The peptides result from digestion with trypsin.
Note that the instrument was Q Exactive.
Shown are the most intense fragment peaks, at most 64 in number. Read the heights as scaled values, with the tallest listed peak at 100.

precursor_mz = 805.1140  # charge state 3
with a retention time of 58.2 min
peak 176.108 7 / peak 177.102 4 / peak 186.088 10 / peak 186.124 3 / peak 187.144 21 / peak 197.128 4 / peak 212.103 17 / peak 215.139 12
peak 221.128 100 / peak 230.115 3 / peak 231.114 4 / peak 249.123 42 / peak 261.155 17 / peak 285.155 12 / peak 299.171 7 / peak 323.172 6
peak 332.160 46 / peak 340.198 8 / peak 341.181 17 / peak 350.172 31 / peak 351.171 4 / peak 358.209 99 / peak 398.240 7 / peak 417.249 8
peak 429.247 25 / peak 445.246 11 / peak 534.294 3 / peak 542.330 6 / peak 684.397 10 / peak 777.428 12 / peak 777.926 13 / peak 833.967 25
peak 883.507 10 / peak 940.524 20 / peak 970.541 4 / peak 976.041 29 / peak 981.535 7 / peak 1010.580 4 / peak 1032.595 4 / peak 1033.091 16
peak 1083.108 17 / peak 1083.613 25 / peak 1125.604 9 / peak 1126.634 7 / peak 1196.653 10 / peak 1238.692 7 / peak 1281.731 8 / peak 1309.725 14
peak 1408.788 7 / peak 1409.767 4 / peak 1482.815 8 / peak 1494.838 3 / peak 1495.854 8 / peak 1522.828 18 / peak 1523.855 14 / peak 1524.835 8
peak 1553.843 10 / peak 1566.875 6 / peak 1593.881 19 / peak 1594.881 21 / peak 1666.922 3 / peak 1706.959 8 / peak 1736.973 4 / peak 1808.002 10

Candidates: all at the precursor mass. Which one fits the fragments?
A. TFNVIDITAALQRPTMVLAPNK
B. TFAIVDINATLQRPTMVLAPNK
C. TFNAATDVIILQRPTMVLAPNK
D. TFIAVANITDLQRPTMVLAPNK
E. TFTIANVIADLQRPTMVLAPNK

E fits best. Matched b and y ions stand at 9 for A, 9 for B, 9 for C, 10 for D and 20 for E.

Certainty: near certain
What each peak is:
186.09,int(AN)
187.14,int(TI-CO)
197.13,int(TI-H2O)
212.10,int(PN)
215.14,int(TI)
221.13,a2
231.11,b2-H2O
249.12,b2
261.16,y2
285.16,int(ANV)
299.17,int(IAN)
332.16,b3-H2O
340.20,y3-H2O
341.18,y3-NH3
350.17,b3
358.21,y3
398.24,int(IANV)
429.25,y4
445.25,b4-H2O
534.29,b5
542.33,y5
684.40,y12^2
777.43,y14^2
777.93,y14^2+i
833.97,y15^2
883.51,y16^2
940.52,y17^2
970.54,y9
976.04,y18^2
1032.60,y19^2
1083.11,y20^2
1083.61,y20^2+i
1125.60,b21-NH3^2
1126.63,y10
1482.82,y13
1522.83,b14-H2O
1553.84,y14
1666.92,y15